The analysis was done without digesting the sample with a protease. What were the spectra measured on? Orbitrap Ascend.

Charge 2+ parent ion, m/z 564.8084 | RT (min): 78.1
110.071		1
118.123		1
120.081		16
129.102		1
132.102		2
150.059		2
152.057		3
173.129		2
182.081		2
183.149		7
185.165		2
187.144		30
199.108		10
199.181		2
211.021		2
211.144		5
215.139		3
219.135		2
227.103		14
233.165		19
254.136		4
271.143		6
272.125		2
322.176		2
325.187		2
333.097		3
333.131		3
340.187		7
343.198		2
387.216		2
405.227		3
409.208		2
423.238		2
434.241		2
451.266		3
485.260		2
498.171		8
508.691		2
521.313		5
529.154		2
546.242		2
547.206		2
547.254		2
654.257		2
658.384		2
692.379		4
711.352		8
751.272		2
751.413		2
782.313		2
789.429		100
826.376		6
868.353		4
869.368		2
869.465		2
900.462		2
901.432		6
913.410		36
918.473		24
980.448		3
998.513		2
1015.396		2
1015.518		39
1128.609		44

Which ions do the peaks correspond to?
{"150.059": "y1", "183.149": "a2", "199.108": "int. PE-CO", "211.144": "b2", "227.103": "int. PE", "322.176": "b3-H2O", "340.187": "b3", "692.379": "y6", "789.429": "y7", "900.462": "y8-H2O", "918.473": "y8", "1015.518": "y9", "1128.609": "precursor"}

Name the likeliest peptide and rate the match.
1. LPEPSIRSVM, firm, 98%